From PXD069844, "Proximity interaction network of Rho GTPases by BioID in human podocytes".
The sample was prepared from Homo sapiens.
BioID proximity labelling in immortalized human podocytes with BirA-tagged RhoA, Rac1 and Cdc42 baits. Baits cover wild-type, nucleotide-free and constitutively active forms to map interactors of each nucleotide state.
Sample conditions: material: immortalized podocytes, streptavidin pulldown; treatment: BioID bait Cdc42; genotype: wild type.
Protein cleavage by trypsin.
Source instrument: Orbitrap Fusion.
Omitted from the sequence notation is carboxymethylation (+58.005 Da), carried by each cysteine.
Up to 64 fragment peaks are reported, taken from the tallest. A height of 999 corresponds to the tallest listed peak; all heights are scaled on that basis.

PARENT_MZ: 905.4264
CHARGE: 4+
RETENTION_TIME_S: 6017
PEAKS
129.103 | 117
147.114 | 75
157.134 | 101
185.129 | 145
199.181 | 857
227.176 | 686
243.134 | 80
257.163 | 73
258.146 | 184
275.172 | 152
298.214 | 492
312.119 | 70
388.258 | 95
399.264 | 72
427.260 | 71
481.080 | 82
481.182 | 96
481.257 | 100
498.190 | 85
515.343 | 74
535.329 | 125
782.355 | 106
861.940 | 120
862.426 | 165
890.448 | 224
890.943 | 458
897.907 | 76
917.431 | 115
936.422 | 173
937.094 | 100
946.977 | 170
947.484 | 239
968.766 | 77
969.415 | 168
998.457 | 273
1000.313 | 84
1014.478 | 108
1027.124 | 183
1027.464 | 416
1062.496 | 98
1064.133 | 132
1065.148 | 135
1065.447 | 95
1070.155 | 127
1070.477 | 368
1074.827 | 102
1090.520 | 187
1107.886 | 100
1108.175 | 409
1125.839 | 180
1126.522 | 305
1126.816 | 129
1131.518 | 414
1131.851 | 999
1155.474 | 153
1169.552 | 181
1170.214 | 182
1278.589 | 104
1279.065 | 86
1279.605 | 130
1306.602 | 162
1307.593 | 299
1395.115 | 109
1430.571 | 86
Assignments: y1 +K (147.114), y2 +Q (275.172), y3 +I (388.258), y4 +F (535.329), y14^2+ (861.940), y15^2+ +G (890.448), y16^2+ +I (946.977), y24^2+ (1306.602), y29^3+ (1027.124), y30^3+ +E (1070.155), y32^3+ +AL (1131.518), b2 +IL (227.176), b3 +A (298.214), b26^2+ (1307.593), y1-H2O (129.103), y2-H2O (257.163), y2-NH3 (258.146), y26-NH3^2+ (1395.115), b22-NH3^2+ (1070.477), a2 (199.181), internal-LALE (427.260), y15^2+ isotope (890.943), y16^2+ isotope (947.484), y29^3+ isotope (1027.464), y32^3+ isotope (1131.851)
Best hit: ILALESADGHGGCSAGNDIGPYGERDDQQVFIQK
Certainty: 0.90
Mods: only the fixed ones
Formula: C153H236N44O56S
Precursor error: +2.0 ppm
Cleavages seen: 13 of 33
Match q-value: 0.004
Protein's organism: Homo sapiens
Precursor neutral mass: 3617.676 Da
Residues the ladder does not order: S6-H10, G11-D18, P21-D26, D27-V30